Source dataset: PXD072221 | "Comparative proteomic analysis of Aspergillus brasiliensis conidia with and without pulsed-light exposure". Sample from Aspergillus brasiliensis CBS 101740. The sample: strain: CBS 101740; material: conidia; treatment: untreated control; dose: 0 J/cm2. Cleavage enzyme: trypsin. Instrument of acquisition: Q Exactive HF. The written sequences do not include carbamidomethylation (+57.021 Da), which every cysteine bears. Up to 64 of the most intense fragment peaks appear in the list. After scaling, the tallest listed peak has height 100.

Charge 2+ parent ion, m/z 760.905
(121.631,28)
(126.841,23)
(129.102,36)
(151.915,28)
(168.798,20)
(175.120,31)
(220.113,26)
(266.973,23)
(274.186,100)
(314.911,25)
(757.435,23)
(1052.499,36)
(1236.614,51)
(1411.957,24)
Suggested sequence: KGVAINFVTSDDVR
Confidence: highly likely, 90%
Elemental formula: C66H109N19O22
Explained intensity: 46%
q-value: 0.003
From protein: ATP-dependent RNA helicase FAL1 (ASPBRDRAFT_71910, A0A1L9UW26)
Position in protein: 361-374
Neutral mass: 1519.795 Da
Peak identities:
- 175.120: y1
- 274.186: y2
- 1052.499: y9
- 1236.614: y11